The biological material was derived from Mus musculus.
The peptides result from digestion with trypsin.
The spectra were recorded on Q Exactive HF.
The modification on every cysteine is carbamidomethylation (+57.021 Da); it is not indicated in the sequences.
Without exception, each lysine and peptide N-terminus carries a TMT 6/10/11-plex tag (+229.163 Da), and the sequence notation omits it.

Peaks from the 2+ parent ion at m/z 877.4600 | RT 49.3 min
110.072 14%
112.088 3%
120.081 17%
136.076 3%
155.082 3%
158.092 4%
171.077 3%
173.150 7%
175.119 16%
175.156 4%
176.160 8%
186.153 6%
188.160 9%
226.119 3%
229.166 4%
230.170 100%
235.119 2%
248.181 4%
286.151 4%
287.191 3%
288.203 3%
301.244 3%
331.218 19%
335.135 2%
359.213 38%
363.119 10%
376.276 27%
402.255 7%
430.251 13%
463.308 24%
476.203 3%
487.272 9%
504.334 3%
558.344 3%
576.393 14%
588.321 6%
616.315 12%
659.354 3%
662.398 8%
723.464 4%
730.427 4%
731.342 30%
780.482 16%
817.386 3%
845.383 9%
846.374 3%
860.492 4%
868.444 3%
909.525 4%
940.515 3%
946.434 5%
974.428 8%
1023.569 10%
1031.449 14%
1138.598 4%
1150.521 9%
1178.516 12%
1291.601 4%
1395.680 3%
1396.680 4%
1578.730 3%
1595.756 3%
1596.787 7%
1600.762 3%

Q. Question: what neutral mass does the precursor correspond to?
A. Computed: 1752.905 Da. Method: (m/z − 1.00728) × 2.

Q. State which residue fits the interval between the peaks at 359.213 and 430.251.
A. Subtraction gives 71.038, which matches the residue mass of alanine (A) (71.037).

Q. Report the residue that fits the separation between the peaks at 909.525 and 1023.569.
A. The spacing comes out at 114.044. That corresponds to asparagine (N), residue mass 114.043.

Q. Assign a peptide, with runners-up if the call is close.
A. EAGEDNEGFLSK
Confidence in the match: 0.99
Could also be: none

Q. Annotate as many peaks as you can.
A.
mz,ion
120.081,Imm-F
230.170,cleaved tag
331.218,a1
359.213,b1
376.276,y1
402.255,a2
430.251,b2
463.308,y2
487.272,b3
576.393,y3
588.321,a4
616.315,b4
723.464,y4
731.342,b5
780.482,y5
817.386,a6
845.383,b6
868.444,precursor-H2O²⁺
909.525,y6
946.434,a7
974.428,b7
1023.569,y7
1031.449,b8
1138.598,y8
1150.521,a9
1178.516,b9
1291.601,b10

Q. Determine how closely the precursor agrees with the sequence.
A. Using the theoretical m/z of 877.4541, one obtains an error of +6.8 ppm.

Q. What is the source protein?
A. DnaJ homolog subfamily A member 3, mitochondrial (Dnaja3, Q99M87), residues 462 to 473.

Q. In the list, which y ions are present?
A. y1, y2, y3, y4, y5, y6, y7 and y8.